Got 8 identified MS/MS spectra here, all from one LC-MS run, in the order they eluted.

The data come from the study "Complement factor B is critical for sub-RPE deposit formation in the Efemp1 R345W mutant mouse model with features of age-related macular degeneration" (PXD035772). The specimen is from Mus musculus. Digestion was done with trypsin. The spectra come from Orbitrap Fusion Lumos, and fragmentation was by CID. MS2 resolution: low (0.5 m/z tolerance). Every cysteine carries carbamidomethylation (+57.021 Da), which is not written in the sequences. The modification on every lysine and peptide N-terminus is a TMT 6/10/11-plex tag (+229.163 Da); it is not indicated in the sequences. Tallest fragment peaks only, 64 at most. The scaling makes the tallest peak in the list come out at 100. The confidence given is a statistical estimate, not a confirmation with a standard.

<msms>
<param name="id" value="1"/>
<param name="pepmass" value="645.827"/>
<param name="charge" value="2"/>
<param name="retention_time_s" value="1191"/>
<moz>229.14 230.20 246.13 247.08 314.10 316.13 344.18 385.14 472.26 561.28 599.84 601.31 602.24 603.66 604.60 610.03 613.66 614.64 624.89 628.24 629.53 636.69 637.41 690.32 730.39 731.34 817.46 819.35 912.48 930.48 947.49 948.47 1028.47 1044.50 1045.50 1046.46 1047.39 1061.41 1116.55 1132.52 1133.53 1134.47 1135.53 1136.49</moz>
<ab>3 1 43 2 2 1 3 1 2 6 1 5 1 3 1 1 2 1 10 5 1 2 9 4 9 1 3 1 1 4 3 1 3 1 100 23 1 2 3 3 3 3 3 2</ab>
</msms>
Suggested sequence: NQEESIDAR
Certainty: near certain
Theoretical neutral mass: 1289.6414 Da | Intensity explained: 76% | Species: Mus musculus | Precursor neutral mass: 1289.639 Da
Assigned peaks:
246.13  y2
561.28  y5
690.32  y6
947.49  y8
472.26  b2
601.31  b3
730.39  b4
817.46  b5
930.48  b6
1045.50  b7
1116.55  b8
229.14  y2-NH3
912.48  b6-H2O
1028.47  b7-NH3
602.24  b3 isotope
731.34  b4 isotope
948.47  y8 isotope
1046.46  b7 isotope

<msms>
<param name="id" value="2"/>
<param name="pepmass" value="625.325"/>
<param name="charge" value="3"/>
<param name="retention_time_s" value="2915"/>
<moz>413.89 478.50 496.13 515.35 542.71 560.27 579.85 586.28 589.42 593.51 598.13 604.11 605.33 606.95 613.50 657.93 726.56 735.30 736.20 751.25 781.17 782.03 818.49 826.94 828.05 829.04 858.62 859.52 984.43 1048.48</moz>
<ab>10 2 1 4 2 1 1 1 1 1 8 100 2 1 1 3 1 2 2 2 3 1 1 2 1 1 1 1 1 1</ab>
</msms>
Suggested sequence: ILRVDEETEHTM(+15.99)R
Certainty: very likely
Theoretical neutral mass: 1872.9567 Da | Intensity explained: 9% | Species: Mus musculus | Precursor neutral mass: 1872.953 Da
Assigned peaks:
413.89  b5²⁺
478.50  b6²⁺
657.93  b9²⁺

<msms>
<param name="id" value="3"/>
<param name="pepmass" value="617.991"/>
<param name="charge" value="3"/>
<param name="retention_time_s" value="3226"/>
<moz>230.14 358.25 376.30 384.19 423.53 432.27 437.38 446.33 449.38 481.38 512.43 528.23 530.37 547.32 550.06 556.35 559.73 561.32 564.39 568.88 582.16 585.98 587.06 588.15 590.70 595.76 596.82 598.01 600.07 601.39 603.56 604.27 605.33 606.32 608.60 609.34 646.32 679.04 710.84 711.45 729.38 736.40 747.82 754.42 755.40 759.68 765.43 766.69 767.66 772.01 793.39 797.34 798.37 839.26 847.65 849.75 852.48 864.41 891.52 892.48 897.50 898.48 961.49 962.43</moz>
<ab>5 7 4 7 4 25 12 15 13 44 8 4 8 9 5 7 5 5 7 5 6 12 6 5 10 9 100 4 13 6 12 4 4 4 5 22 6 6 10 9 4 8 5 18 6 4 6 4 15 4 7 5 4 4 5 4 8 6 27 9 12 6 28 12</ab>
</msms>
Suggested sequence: QPTPTHPAM(+15.99)VDLSGR
Certainty: near certain
Theoretical neutral mass: 1850.9512 Da | Intensity explained: 41% | Species: Mus musculus | Precursor neutral mass: 1850.951 Da
Assigned peaks:
432.27  y4
547.32  y5
646.32  y6
793.39  y7
864.41  y8
961.49  y9
481.38  y9²⁺
358.25  b1
556.35  b3
754.42  b5
891.52  b6
446.33  b6²⁺
710.84  b11²⁺
767.66  b12²⁺
736.40  b5-H2O
437.38  b2-H2O or b6-H2O²⁺
755.40  b5 isotope
892.48  b6 isotope
962.43  y9 isotope

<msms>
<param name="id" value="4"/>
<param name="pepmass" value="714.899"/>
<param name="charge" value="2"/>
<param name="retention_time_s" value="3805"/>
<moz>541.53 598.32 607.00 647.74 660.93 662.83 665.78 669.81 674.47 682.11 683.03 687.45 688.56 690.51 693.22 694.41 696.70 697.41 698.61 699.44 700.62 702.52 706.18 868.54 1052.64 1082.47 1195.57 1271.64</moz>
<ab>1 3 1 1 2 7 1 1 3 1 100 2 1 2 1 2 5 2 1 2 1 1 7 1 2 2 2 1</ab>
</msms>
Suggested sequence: M(+15.99)ALNYQSK
Certainty: very likely
Theoretical neutral mass: 1427.7848 Da | Intensity explained: 5% | Precursor neutral mass: 1427.783 Da
Assigned peaks:
706.18  p-H2O²⁺

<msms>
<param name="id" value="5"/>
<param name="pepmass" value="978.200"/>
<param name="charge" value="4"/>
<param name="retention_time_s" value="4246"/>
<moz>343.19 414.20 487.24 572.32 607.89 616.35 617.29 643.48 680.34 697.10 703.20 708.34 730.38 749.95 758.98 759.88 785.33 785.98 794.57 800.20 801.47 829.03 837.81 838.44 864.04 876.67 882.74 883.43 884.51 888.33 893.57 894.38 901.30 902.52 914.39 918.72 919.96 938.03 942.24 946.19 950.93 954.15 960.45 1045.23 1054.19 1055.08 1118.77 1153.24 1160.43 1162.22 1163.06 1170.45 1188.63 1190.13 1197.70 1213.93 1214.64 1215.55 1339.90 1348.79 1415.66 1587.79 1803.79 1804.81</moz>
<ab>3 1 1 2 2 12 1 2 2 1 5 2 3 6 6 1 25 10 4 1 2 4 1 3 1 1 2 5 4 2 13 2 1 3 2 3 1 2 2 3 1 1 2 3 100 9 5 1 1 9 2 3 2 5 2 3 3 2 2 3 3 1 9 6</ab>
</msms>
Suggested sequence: EGAEPGGSEGDEATASEPPDAQGAQQPAASSASASAAAPR
Certainty: very likely
Theoretical neutral mass: 3908.7735 Da | Intensity explained: 57% | Species: Mus musculus | Precursor neutral mass: 3908.771 Da
Assigned peaks:
343.19  y3
730.38  y8
801.47  y9
1214.64  y14
1054.19  y23²⁺
1118.77  y24²⁺
1162.22  y25²⁺
616.35  b4
914.39  b8
1415.66  b13
708.34  b13²⁺
1803.79  b17
1045.23  y23-H2O²⁺
785.33  b15-H2O²⁺
617.29  b4 isotope
1804.81  b17 isotope

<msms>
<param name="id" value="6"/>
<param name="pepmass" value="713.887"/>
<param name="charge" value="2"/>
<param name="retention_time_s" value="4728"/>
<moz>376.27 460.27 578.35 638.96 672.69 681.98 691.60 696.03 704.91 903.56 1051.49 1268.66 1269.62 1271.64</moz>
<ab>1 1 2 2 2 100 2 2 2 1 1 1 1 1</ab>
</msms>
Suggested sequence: TEM(+15.99)EIAMK
Certainty: very likely
Theoretical neutral mass: 1425.7613 Da | Intensity explained: 9% | Species: Mus musculus | Precursor neutral mass: 1425.759 Da
Assigned peaks:
376.27  y1
578.35  y3
691.60  y4
460.27  b2
1051.49  b7
704.91  p-H2O²⁺

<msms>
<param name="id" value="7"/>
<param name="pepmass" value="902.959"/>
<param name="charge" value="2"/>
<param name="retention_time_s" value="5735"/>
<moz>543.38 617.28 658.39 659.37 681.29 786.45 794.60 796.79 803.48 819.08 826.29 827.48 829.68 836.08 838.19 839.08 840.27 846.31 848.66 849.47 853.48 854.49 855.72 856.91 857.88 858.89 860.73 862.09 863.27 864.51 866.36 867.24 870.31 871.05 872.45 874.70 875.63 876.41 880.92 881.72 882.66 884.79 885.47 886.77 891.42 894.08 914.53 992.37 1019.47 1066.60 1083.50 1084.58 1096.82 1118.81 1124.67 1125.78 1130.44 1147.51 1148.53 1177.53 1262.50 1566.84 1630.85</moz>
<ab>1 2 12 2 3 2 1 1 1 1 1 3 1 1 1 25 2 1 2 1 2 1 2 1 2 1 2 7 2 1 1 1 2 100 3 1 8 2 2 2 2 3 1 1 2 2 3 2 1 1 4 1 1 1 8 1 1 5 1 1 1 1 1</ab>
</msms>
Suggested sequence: TVLDQQPIPM(+15.99)M(+15.99)DR
Certainty: very likely
Theoretical neutral mass: 1803.9062 Da | Intensity explained: 15% | Species: Mus musculus | Precursor neutral mass: 1803.903 Da
Assigned peaks:
681.29  y5
891.42  y7
1147.51  y9
658.39  b4
914.53  b6
1124.67  b8
659.37  b4 isotope
1125.78  b8 isotope
1148.53  y9 isotope

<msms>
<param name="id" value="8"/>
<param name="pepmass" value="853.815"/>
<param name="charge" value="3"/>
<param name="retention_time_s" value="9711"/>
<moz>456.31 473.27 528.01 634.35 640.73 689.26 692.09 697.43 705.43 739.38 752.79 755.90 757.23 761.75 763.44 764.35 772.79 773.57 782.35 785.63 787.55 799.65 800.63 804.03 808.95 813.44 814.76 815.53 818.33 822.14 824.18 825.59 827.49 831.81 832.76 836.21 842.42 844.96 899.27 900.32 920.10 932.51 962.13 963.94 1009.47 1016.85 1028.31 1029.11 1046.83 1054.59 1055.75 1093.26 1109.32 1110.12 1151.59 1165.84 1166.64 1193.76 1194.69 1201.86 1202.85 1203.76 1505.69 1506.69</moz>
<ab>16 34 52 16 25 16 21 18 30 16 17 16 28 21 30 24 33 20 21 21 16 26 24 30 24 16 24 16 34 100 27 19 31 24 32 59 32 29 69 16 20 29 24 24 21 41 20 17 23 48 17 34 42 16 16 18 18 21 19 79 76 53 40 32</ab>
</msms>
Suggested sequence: LLQLKPQELCDEEEK
Certainty: near certain
Theoretical neutral mass: 2558.4234 Da | Intensity explained: 26% | Species: Mus musculus | Precursor neutral mass: 2558.423 Da
Assigned peaks:
634.35  y3
763.44  y4
1151.59  y7
1505.69  y10
1109.32  y14²⁺
456.31  b2
697.43  b4
1054.59  b5
528.01  b5²⁺
761.75  b9²⁺
899.27  b11²⁺
963.94  b12²⁺
1028.31  b13²⁺
640.73  y8²⁺ or b7²⁺
1055.75  b5 isotope
1506.69  y10 isotope